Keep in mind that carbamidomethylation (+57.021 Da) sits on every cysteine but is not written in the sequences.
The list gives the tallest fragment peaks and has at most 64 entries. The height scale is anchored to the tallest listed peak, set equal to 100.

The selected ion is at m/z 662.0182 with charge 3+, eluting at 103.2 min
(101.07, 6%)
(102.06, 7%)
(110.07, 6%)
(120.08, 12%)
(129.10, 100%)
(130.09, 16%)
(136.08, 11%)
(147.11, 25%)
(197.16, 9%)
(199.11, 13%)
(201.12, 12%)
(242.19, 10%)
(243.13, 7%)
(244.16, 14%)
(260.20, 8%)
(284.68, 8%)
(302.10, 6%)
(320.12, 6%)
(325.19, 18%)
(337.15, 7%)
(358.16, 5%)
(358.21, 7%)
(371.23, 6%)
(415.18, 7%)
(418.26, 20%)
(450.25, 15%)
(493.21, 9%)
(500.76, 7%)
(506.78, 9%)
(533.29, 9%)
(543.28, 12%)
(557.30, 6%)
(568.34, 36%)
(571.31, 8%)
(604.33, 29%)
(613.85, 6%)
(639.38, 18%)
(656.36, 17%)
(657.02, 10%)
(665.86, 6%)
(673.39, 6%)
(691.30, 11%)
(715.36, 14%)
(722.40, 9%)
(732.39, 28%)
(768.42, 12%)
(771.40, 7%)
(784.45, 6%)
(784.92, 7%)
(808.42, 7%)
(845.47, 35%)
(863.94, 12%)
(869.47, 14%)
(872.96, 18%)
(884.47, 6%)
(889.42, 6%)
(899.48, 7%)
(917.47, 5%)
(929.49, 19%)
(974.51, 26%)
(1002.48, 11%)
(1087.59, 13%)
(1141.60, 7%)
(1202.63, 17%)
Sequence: (fo)-VAPEEHPTLLTEAPLNPK (strong, 85%)
Elemental formula: C89H142N22O29; Precursor mass error: +0.7 ppm; Explained intensity: 40%; Cleavages seen: 11 of 17; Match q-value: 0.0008; Order taken from the database: V1-A2, P3-H6, P7-T8, P14-L15
Fragment annotation:
(101.07, 6%) <unknown>
(102.06, 7%) <imm E>
(110.07, 6%) <imm H>
(120.08, 12%) <unknown>
(129.10, 100%) <y1-H2O>
(130.09, 16%) <y1-NH3>
(136.08, 11%) <unknown>
(147.11, 25%) <y1>
(197.16, 9%) <unknown>
(199.11, 13%) <b2>
(201.12, 12%) <unknown>
(242.19, 10%) <unknown>
(243.13, 7%) <unknown>
(244.16, 14%) <y2>
(260.20, 8%) <unknown>
(284.68, 8%) <y5++>
(302.10, 6%) <unknown>
(320.12, 6%) <unknown>
(325.19, 18%) <internal PLN>
(337.15, 7%) <b6-H2O++>
(358.16, 5%) <unknown>
(358.21, 7%) <y3>
(371.23, 6%) <unknown>
(415.18, 7%) <unknown>
(418.26, 20%) <unknown>
(450.25, 15%) <unknown>
(493.21, 9%) <internal PEEH>
(500.76, 7%) <unknown>
(506.78, 9%) <unknown>
(533.29, 9%) <unknown>
(543.28, 12%) <unknown>
(557.30, 6%) <unknown>
(568.34, 36%) <y5>
(571.31, 8%) <unknown>
(604.33, 29%) <unknown>
(613.85, 6%) <unknown>
(639.38, 18%) <y6>
(656.36, 17%) <unknown>
(657.02, 10%) <unknown>
(665.86, 6%) <unknown>
(673.39, 6%) <unknown>
(691.30, 11%) <b6>
(715.36, 14%) <unknown>
(722.40, 9%) <unknown>
(732.39, 28%) <unknown>
(768.42, 12%) <y7>
(771.40, 7%) <unknown>
(784.45, 6%) <unknown>
(784.92, 7%) <unknown>
(808.42, 7%) <unknown>
(845.47, 35%) <unknown>
(863.94, 12%) <unknown>
(869.47, 14%) <y8>
(872.96, 18%) <unknown>
(884.47, 6%) <y16-H2O++>
(889.42, 6%) <b8>
(899.48, 7%) <unknown>
(917.47, 5%) <unknown>
(929.49, 19%) <unknown>
(974.51, 26%) <unknown>
(1002.48, 11%) <b9>
(1087.59, 13%) <unknown>
(1141.60, 7%) <unknown>
(1202.63, 17%) <unknown>

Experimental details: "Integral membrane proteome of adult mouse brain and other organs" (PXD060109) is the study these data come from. Sample organism: Mus musculus. Sample conditions: genotype: wild type; material: bladder; extract: integral membrane fraction (carbonate-extracted); time: adult. Enzyme: trypsin.